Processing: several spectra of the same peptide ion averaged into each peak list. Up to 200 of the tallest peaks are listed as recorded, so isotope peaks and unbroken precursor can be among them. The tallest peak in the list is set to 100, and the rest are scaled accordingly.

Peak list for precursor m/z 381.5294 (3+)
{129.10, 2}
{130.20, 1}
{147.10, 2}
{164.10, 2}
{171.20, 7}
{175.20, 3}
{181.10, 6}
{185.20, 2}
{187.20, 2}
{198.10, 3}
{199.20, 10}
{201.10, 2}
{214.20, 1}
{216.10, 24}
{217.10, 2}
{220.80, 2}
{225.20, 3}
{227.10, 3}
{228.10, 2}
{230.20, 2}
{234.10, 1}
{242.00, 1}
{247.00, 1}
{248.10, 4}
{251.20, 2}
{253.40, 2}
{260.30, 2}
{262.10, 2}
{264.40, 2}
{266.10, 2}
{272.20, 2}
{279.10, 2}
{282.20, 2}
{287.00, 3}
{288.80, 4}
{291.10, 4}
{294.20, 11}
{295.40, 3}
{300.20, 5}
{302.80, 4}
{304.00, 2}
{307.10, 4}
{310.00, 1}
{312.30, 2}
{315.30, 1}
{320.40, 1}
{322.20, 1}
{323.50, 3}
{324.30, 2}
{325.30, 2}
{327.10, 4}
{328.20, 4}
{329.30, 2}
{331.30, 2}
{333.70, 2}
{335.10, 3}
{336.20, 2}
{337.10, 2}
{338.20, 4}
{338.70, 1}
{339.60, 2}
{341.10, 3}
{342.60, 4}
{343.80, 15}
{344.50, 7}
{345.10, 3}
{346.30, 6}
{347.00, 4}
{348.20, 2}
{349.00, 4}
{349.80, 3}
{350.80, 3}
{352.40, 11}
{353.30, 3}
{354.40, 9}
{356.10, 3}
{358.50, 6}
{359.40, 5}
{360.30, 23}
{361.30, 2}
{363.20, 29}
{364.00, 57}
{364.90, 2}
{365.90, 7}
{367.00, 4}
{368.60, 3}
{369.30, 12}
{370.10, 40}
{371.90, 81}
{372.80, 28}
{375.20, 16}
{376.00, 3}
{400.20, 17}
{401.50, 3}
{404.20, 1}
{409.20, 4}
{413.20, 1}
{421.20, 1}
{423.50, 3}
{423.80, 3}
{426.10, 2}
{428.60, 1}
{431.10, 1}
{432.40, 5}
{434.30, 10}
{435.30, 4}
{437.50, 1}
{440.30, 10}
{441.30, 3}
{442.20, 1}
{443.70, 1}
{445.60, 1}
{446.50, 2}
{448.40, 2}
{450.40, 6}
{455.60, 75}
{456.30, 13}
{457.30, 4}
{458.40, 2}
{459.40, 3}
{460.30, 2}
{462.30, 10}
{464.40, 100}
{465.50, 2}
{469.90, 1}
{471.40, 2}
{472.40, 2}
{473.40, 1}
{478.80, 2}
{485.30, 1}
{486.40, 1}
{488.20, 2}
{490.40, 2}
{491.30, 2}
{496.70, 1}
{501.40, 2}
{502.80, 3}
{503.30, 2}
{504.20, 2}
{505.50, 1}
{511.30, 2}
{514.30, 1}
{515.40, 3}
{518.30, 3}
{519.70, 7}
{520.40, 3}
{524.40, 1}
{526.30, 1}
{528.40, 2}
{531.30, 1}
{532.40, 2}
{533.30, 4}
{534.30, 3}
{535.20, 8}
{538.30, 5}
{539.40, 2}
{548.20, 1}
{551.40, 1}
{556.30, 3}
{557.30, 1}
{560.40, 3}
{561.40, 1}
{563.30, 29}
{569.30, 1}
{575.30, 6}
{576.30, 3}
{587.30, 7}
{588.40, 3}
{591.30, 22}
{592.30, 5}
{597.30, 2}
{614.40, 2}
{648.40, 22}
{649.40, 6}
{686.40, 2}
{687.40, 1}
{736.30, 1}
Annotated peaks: y1 = 175.20; y2 = 312.30; y3 = 369.30; y4 = 440.30; y5 = 587.30; y6 2+ = 343.80; y7 2+ = 400.20; y8 2+ = 464.40; b2 = 216.10; b5 = 556.30; b6 2+ = 352.40; b2-NH3 = 199.20; y5 2+ or y2-H2O = 294.20; y4 isotope = 441.30; b5 isotope = 557.30; y5 isotope = 588.40
Possible identities:
1. SQQLVM[Oxidation]AGHR - 0.99
PTMs: oxidation on M6 | Cleavages seen: 8 of 9 | Protein's organism: Schizosaccharomyces pombe | Order not fixed by the main ion series: S1-Q2

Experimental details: Sample species: Schizosaccharomyces pombe. Fragmentation technique: CID. Fragment m/z values are accurate only to about 0.5.